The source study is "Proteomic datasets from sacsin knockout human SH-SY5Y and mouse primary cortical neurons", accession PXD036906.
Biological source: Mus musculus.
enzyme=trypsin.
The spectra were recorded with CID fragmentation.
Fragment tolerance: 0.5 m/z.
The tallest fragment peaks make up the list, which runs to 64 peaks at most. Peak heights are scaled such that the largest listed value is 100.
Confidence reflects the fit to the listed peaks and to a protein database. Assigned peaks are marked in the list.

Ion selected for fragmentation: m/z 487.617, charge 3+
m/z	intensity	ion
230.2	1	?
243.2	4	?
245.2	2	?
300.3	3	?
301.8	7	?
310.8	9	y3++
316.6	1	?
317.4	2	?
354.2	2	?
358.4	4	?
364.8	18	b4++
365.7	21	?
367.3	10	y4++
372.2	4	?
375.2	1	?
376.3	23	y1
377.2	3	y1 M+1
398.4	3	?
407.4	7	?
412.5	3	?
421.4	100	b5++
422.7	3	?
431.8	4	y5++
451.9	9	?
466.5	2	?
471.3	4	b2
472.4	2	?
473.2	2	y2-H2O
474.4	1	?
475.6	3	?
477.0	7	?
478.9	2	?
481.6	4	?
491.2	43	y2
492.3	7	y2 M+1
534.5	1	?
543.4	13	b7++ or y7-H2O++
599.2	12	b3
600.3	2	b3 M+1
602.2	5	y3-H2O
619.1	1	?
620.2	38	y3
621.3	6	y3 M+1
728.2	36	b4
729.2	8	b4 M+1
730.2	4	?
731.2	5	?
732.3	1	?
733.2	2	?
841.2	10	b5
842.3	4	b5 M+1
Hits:
- [+229.1629]-QLQELEDK[+229.1629] [75%]
- [+229.1629]-LQQELEDK[+229.1629] [20%]
More than one peptide fits the precursor and some of the fragments.
Observed mass: 1459.829 Da